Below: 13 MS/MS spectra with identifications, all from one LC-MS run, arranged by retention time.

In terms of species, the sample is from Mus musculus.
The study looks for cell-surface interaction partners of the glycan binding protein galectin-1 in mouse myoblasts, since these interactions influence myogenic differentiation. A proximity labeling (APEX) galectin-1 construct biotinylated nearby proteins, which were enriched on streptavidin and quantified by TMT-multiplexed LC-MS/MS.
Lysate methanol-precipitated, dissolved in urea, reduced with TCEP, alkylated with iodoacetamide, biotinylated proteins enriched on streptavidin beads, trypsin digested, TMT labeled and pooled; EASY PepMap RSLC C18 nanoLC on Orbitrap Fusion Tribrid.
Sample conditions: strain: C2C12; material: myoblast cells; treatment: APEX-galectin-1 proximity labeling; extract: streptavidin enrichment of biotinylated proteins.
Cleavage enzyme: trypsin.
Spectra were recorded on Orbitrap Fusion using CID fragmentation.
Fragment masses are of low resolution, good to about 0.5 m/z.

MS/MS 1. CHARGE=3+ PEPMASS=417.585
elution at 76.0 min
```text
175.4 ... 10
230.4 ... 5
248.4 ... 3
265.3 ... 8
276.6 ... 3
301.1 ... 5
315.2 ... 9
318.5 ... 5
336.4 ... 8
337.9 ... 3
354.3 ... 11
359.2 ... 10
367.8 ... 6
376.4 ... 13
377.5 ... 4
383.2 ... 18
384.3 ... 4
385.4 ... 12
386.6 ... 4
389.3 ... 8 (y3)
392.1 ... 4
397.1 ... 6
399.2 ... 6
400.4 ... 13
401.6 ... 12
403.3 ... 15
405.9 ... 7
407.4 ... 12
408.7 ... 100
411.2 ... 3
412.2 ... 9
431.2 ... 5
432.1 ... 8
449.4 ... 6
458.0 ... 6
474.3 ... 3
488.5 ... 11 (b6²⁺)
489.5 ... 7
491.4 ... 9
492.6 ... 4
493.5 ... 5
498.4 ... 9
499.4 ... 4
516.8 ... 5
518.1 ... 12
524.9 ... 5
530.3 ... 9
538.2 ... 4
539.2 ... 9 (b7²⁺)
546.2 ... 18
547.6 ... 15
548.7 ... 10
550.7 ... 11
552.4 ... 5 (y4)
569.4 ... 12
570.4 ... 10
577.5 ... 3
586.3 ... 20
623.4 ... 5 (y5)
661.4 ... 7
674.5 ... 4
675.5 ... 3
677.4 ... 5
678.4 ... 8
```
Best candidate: [+229.1629]-RLEAYLTR
Probability correct: 90%
Cleavages seen: 5 of 7
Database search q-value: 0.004
From protein: Nestin (Nes, Q6P5H2)

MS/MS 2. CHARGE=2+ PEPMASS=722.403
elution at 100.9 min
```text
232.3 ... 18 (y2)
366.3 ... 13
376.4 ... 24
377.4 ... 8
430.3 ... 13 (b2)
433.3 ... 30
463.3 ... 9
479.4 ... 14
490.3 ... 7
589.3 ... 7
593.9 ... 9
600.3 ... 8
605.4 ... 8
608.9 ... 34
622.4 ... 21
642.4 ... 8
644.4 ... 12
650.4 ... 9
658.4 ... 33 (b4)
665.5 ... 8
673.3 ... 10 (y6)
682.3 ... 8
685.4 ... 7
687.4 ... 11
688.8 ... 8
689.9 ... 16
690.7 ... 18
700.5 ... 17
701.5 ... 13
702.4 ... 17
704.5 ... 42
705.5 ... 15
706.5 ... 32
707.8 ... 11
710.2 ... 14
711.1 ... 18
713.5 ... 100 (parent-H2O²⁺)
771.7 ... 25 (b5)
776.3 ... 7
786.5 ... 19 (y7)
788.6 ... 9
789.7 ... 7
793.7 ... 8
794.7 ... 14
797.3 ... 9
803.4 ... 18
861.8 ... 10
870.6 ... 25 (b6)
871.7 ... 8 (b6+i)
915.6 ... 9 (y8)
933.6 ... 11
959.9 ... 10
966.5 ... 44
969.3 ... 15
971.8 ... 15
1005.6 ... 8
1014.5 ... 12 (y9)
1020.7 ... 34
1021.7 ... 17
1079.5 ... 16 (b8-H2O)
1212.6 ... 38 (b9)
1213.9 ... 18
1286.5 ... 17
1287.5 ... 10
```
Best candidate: [+229.1629]-AEVELVVQDGR
Probability correct: 99%
Cleavages seen: 6 of 10
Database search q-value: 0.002
From protein: Vascular cell adhesion protein 1 (Q544V4)

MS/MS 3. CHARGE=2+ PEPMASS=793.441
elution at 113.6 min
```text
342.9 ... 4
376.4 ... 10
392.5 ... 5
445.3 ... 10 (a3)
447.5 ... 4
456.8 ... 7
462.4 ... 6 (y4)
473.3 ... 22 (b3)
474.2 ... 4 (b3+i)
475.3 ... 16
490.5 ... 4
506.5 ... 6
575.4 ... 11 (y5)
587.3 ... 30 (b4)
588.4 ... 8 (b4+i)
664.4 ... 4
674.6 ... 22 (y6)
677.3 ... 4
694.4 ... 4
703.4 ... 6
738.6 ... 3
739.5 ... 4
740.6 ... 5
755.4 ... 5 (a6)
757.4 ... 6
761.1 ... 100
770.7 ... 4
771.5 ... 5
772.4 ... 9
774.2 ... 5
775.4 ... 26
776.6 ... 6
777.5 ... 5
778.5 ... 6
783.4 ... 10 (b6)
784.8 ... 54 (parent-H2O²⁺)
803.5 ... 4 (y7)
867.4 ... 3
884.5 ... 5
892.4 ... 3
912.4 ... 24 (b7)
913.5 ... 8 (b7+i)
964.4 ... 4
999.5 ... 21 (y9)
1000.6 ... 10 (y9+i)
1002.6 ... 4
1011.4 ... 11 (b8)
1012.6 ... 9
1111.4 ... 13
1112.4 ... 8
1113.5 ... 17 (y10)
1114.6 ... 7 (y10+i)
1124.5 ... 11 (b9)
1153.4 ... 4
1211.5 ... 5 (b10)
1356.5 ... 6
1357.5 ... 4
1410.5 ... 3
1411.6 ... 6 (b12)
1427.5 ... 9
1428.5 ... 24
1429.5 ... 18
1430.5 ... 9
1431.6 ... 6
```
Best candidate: [+229.1629]-GGENPVEVISLSR
Probability correct: 99%
Cleavages seen: 8 of 12
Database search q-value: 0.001
From protein: Immunoglobulin superfamily member 3 (Igsf3, Q6ZQA6)

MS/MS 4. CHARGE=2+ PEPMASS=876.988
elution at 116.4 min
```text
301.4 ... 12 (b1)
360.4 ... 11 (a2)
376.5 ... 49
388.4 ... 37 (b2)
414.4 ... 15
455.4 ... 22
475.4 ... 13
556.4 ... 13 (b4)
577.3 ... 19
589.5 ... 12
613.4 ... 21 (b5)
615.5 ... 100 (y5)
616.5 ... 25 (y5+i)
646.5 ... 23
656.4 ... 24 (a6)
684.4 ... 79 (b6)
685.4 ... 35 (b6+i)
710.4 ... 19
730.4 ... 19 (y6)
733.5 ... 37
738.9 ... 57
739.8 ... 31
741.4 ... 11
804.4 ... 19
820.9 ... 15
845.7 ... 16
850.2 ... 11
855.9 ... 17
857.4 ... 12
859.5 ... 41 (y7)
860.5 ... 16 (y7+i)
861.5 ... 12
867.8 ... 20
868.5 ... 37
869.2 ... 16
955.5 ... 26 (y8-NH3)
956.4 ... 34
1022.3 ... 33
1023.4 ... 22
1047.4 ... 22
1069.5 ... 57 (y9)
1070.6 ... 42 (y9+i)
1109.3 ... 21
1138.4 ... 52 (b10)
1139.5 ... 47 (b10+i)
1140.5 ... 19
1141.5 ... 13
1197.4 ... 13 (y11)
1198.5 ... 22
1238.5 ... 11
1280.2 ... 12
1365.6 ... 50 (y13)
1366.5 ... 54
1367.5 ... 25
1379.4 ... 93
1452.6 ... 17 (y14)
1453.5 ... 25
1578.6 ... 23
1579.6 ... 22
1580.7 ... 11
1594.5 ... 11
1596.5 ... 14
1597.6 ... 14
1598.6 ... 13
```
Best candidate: [+229.1629]-ASPAGAPLEDVVIER
Probability correct: 99%
Cleavages seen: 8 of 14
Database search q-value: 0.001
From protein: Peptidyl-prolyl cis-trans isomerase FKBP10 (Fkbp10, Q61576)

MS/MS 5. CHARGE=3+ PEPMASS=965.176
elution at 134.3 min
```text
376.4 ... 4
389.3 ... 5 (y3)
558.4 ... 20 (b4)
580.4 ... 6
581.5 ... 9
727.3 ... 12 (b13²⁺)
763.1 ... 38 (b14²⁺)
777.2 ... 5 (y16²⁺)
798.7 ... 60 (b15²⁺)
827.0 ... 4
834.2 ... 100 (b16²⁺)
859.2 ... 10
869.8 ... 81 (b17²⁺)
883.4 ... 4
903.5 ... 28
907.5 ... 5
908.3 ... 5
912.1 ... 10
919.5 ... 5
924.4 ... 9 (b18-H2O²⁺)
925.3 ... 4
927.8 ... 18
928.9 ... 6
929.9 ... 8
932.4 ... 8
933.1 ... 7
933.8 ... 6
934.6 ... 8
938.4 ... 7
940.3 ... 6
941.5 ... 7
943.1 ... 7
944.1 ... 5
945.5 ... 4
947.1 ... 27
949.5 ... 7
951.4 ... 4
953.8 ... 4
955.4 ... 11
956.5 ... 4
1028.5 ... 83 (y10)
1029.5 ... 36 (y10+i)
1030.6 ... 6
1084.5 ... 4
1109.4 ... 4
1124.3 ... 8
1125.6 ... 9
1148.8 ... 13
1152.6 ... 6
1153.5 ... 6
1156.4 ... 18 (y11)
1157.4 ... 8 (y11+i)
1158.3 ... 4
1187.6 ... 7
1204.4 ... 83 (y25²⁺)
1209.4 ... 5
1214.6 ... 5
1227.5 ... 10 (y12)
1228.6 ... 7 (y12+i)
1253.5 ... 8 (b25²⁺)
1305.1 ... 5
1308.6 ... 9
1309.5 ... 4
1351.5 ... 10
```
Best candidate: [+229.1629]-EAGAPGPATETELAAAAQPGAETALTLR
Probability correct: 90%
Cleavages seen: 10 of 27
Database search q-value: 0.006
From protein: Receptor-type tyrosine-protein phosphatase S (Ptprs, B0V2N1)

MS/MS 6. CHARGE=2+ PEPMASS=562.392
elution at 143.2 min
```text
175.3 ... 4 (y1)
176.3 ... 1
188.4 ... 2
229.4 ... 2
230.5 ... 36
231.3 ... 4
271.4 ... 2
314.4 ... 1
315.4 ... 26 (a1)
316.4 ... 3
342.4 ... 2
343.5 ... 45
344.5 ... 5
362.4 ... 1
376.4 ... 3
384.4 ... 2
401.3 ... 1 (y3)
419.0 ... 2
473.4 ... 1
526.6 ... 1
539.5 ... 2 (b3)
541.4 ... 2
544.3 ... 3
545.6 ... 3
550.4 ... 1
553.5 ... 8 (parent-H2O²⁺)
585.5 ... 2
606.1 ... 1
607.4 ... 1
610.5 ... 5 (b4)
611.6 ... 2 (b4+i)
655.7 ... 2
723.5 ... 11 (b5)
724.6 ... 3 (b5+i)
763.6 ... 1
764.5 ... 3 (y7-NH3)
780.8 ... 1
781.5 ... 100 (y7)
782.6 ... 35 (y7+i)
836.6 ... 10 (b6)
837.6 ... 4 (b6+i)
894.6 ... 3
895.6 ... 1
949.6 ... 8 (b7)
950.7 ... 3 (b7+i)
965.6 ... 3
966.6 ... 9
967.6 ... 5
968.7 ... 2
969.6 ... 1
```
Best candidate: [+229.1629]-IPVALLIR
Probability correct: 99%
Cleavages seen: 6 of 7
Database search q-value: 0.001
From protein: Fractalkine (Cx3cl1, O35188)

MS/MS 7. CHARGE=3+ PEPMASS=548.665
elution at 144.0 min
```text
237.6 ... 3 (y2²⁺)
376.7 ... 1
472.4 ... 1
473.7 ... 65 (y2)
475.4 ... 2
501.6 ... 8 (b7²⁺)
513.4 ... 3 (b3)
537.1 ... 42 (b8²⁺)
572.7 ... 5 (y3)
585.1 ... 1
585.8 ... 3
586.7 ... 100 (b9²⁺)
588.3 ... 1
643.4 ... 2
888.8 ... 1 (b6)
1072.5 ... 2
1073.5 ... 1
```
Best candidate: [+229.1629]-AVIEDMLAVPK[+229.1629]
Probability correct: 99%
Cleavages seen: 5 of 10
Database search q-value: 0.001
From protein: Growth arrest-specific protein 1 (Gas1, Q01721)

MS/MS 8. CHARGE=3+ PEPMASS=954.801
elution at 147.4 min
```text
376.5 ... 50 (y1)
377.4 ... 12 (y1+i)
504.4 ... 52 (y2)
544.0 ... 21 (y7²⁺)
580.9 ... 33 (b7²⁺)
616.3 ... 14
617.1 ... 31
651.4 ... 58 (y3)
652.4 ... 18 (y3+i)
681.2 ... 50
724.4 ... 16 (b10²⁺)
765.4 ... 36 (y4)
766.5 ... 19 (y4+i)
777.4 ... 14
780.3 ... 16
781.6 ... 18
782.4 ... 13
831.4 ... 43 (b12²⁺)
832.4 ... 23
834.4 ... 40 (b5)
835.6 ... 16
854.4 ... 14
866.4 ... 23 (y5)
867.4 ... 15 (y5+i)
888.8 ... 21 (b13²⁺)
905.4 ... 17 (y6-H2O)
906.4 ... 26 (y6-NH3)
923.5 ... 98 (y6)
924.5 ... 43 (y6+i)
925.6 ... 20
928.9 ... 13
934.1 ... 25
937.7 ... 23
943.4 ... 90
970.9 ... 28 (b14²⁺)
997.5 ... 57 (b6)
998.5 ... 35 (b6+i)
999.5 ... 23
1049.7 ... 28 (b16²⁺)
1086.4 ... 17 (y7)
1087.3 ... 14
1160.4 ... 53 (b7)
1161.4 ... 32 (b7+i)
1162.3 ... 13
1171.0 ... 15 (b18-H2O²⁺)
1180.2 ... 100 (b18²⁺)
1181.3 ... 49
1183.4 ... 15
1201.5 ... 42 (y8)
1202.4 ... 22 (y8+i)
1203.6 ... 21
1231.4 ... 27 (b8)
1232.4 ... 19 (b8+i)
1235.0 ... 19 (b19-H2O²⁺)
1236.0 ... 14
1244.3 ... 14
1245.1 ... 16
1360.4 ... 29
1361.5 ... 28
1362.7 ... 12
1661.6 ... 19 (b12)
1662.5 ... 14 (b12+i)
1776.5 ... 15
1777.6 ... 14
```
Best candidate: [+229.1629]-ETFNLYYAESDVDYGTNFQK[+229.1629]
Probability correct: 99%
Cleavages seen: 13 of 19
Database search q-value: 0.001
From protein: Ephrin type-A receptor 2 (Epha2, Q03145)

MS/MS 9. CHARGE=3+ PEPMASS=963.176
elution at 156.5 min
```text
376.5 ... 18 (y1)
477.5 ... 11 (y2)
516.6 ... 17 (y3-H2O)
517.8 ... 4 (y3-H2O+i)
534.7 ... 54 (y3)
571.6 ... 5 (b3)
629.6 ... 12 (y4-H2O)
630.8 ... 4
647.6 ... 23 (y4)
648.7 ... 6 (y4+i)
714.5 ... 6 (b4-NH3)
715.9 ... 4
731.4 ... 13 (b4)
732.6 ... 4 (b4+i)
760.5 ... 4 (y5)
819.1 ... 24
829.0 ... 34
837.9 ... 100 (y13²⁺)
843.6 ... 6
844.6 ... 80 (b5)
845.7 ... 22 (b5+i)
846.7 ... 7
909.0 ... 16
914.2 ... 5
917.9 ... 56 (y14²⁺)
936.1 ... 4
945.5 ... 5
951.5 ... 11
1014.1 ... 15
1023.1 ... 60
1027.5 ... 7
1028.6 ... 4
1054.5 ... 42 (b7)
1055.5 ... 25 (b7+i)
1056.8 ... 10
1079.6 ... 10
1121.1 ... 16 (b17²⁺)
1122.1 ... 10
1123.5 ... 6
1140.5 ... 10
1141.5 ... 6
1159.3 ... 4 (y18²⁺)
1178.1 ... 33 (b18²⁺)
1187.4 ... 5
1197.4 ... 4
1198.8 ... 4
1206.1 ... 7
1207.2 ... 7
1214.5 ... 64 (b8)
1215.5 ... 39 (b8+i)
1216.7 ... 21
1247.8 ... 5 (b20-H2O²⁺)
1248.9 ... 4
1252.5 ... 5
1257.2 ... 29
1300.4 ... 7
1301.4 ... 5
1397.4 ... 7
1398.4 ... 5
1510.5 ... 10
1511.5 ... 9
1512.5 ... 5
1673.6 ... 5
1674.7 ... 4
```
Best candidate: [+229.1629]-NNLC[+57.0215]LPIC[+57.0215]PPNIESM[+15.9949]EILGTK[+229.1629]
Probability correct: 99%
Cleavages seen: 10 of 20
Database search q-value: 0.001
From protein: Lymphocyte antigen 6A-2/6E-1 (Ly6a, P05533)

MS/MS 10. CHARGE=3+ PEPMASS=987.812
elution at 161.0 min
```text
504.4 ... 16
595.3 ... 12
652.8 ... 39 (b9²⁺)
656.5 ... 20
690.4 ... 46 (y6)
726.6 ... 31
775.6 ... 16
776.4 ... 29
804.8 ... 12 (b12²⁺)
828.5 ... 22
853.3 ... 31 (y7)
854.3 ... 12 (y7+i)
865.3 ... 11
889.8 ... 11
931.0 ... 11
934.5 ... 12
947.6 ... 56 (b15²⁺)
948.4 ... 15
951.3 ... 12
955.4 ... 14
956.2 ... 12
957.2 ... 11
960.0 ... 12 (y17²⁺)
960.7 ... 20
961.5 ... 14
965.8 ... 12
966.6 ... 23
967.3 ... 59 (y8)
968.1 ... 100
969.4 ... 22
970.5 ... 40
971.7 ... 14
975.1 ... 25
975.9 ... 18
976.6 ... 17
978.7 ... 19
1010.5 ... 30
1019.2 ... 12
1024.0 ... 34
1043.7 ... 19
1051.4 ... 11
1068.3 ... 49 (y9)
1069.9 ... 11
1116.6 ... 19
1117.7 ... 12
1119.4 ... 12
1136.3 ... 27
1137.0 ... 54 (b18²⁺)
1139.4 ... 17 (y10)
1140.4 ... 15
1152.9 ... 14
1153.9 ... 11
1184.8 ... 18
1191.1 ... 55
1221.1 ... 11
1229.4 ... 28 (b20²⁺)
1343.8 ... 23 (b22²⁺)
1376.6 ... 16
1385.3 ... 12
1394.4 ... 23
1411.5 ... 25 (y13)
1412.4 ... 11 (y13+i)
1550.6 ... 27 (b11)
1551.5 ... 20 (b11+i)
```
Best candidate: [+229.1629]-AEILSNWNM[+15.9949]FVGSQATNYGEDLTR
Probability correct: 90%
Cleavages seen: 11 of 23
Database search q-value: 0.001
From protein: Reticulocalbin-3 (Rcn3, Q8BH97)

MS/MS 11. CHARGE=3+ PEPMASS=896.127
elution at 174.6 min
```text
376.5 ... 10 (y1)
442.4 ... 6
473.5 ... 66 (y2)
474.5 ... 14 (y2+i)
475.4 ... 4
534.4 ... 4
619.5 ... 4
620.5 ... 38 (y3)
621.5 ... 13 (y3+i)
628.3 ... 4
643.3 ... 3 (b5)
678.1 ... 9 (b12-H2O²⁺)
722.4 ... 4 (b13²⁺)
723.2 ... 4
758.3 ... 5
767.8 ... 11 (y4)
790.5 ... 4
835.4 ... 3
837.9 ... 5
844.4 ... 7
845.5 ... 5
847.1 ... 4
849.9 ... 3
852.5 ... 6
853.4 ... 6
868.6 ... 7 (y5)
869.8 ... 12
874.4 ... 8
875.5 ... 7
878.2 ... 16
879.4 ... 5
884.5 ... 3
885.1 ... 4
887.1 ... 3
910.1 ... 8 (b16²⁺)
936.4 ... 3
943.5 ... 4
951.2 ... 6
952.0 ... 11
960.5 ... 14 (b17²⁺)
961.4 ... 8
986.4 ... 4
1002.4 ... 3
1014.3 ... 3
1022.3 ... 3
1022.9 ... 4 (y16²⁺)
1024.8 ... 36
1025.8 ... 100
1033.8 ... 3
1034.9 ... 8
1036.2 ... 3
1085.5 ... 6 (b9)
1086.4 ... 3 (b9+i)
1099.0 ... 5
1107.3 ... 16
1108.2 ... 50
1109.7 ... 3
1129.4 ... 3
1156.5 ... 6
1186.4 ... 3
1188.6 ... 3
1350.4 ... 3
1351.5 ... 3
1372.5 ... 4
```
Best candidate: [+229.1629]-GAAVDEDVVTSVADEMTFFPK[+229.1629]
Probability correct: 99%
Cleavages seen: 8 of 20
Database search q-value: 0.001
From protein: Torsin-1B (Tor1b, Q9ER41)

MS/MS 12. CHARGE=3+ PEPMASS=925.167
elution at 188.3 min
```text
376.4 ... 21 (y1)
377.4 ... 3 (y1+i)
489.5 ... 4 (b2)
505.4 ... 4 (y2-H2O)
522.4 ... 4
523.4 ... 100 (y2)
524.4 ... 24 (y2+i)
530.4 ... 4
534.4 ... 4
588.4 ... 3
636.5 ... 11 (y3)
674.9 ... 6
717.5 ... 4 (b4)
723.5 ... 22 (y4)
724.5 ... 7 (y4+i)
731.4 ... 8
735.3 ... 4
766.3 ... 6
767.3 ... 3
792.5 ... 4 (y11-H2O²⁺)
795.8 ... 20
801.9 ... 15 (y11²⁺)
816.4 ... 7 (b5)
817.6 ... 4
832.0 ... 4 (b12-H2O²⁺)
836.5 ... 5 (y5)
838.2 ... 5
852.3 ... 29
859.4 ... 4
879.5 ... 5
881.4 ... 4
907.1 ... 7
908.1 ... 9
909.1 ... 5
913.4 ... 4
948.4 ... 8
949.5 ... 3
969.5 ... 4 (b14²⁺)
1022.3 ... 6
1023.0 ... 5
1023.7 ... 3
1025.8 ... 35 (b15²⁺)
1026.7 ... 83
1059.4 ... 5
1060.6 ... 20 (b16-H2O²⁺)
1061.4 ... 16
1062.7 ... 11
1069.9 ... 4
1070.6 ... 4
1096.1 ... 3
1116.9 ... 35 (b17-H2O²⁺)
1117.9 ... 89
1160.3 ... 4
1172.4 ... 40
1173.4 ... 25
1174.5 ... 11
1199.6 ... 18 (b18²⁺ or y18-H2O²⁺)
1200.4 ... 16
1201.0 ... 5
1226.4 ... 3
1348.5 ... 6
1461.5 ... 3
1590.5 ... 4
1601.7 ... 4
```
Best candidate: [+229.1629]-QMDLVNEIPFTYEQLSIFK[+229.1629]
Probability correct: 99%
Cleavages seen: 9 of 18
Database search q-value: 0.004
From protein: Mesothelin (Msln, Q61468)

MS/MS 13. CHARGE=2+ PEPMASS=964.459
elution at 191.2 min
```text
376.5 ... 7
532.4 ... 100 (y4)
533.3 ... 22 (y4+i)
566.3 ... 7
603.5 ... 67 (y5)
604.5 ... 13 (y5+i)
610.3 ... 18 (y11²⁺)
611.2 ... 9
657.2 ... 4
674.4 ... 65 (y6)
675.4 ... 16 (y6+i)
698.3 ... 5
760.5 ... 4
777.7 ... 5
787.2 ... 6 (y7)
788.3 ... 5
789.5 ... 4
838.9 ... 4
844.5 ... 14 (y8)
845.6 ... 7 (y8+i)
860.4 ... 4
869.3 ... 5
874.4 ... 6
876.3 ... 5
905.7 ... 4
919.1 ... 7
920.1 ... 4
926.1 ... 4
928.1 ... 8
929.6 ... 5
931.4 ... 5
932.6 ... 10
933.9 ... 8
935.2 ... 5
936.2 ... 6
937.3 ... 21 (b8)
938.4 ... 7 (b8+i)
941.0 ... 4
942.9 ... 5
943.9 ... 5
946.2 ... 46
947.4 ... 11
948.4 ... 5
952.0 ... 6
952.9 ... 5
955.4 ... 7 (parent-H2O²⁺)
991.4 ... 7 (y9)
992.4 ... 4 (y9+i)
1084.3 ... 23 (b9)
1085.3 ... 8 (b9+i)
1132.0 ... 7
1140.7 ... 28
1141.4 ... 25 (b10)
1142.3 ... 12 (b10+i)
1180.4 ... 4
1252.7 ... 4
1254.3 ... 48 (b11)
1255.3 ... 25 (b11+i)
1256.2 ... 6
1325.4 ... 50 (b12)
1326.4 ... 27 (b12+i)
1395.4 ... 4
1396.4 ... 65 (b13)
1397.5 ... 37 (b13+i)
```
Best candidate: [+42.0106]-SSDTEM[+15.9949]EVFGIAAPFLR
Probability correct: 90%
Cleavages seen: 7 of 16
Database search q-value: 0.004
From protein: Myosin-3 (Myh3, P13541)